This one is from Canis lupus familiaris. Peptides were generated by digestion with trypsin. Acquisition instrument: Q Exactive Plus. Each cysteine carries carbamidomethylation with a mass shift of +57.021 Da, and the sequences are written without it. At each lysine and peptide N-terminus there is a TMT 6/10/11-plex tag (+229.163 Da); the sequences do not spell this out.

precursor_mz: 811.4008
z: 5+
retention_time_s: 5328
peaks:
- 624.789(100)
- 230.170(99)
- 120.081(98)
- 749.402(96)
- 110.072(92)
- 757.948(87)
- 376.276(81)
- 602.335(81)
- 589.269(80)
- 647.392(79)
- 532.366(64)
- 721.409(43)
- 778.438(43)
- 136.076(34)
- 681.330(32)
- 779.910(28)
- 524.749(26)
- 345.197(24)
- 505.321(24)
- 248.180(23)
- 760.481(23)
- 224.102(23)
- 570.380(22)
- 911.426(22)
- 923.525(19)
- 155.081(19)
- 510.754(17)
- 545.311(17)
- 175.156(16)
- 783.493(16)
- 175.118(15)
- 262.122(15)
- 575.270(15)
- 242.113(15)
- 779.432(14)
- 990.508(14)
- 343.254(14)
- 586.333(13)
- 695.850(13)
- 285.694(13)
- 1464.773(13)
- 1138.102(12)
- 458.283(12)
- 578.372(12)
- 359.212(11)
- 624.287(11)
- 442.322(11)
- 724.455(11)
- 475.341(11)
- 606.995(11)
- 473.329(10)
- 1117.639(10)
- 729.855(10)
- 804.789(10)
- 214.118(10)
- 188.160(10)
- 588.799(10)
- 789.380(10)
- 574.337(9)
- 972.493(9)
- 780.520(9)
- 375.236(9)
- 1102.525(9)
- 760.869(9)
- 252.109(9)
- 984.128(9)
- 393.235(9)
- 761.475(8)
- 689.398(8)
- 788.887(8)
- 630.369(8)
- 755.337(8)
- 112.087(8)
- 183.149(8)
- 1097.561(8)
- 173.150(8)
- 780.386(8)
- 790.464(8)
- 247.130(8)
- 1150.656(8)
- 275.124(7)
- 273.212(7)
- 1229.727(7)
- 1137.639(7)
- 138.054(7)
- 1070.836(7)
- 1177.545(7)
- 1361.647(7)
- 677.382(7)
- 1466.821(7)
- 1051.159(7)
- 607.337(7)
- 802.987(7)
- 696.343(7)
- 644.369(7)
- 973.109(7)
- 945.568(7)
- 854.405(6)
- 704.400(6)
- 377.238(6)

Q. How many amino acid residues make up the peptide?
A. 31 residues long.

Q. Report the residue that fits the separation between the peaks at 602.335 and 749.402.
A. The peaks are 147.067 apart, matching phenylalanine (F) with residue mass 147.068.

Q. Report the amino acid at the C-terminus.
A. K, that is, lysine.

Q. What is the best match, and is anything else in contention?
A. DLSGFPGSLNQQEEDDRDCVHHHNIYIN[Deamidated]GVK (confident, 99%)

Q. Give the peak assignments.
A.
  110.072 H immonium
  112.087 R-NH3 immonium
  120.081 F immonium
  136.076 Y immonium
  224.102 PGS-H2O internal
  230.170 intact tag
  242.113 PGS internal
  345.197 b1
  376.276 y1
  458.283 b2
  475.341 y2
  532.366 y3
  545.311 b3
  574.337 a4
  602.335 b4
  630.369 y4-NH3
  644.369 y9 2+
  647.392 y4
  721.409 a5
  749.402 b5
  760.481 y5
  972.493 b8-H2O
  984.128 y22 3+
  990.508 b8
  1150.656 y8

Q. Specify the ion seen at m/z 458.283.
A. m/z: 458.283 | Ion: b2 | Description: the first 2 residues (DL), charge 1+

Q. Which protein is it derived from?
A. Alpha-2-macroglobulin (A2M, A0A8C0PDB0), residues 626 to 656.

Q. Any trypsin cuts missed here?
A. Missed after R17; count 1.